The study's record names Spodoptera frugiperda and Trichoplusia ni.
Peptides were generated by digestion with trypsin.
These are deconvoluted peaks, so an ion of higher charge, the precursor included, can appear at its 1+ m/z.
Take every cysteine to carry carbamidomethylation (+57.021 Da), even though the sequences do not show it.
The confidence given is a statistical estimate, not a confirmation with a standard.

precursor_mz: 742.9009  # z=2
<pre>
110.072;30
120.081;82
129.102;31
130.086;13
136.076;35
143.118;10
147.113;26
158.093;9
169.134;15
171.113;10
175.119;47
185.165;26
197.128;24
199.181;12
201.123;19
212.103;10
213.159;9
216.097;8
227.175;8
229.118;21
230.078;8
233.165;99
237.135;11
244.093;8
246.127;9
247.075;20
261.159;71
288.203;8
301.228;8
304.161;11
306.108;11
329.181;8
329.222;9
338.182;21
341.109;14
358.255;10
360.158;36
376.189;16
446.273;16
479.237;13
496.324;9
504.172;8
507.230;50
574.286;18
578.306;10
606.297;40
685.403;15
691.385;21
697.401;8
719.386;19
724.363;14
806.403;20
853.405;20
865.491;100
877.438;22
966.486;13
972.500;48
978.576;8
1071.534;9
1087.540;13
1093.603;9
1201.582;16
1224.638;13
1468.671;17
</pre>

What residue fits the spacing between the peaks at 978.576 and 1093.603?
Between the peaks lies a gap of 115.027, matching aspartate (D), for which the residue mass is 115.027.

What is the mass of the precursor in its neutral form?
Take the m/z, subtract 1.00728, multiply what remains by 2, and you get 1483.787 Da.

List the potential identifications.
{"FLMDLPASNHVLK": "99%"}

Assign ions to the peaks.
m/z 110.072: immonium H
m/z 120.081: immonium F
m/z 129.102: y_1-H2O
m/z 130.086: y_1-NH3
m/z 147.113: y_1
m/z 233.165: a_2
m/z 261.159: b_2
m/z 360.158: internal LMD
m/z 496.324: y_4
m/z 507.230: b_4
m/z 606.297: internal PASNHV
m/z 697.401: y_6
m/z 865.491: y_8
m/z 978.576: y_9
m/z 1093.603: y_10
m/z 1224.638: y_11

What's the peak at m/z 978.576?
m/z 978.576 is due to y_9, that is, the last 9 residues (LPASNHVLK), charge 1+.

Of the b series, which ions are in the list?
b2 and b4.

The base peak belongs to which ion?
The signal at m/z 865.491 is annotated y_8: the last 8 residues (PASNHVLK), charge 1+.

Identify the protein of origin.
NTF2-related export protein (SFRICE_014942, A0A2H1WQ09, Spodoptera frugiperda), residues 60 to 72.